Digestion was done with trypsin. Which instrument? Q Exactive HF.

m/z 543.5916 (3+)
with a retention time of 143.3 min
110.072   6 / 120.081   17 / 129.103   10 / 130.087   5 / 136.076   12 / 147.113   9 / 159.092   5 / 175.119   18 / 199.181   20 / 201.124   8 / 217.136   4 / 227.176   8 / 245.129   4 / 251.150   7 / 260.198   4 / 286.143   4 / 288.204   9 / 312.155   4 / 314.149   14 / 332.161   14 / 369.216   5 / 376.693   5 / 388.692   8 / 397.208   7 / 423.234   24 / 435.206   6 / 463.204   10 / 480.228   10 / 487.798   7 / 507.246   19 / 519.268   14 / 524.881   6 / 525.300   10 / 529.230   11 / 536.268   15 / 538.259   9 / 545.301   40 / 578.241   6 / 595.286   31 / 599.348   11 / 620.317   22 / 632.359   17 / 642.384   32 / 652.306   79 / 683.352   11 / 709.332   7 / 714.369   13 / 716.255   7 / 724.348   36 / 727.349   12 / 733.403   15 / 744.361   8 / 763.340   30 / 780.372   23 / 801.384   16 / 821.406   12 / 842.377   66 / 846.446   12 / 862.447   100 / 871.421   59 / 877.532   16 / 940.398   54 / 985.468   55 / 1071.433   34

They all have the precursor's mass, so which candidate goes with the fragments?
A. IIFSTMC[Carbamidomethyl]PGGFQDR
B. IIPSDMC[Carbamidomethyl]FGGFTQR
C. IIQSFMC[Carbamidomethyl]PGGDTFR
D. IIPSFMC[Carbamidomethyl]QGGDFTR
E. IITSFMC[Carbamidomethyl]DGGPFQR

It is D, IIPSFMC[Carbamidomethyl]QGGDFTR.

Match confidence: 99%
Explained peaks: imm F = 120.08; y1 = 175.12; a2 = 199.18; b2 = 227.18; internal PSF-H2O = 314.15; internal PSF = 332.16; y3 = 423.23; internal PSFM = 463.20; y4 = 538.26; y5 = 595.29; y6 = 652.31; y7-NH3 = 763.34; y7 = 780.37; y8 = 940.40; y9 = 1071.43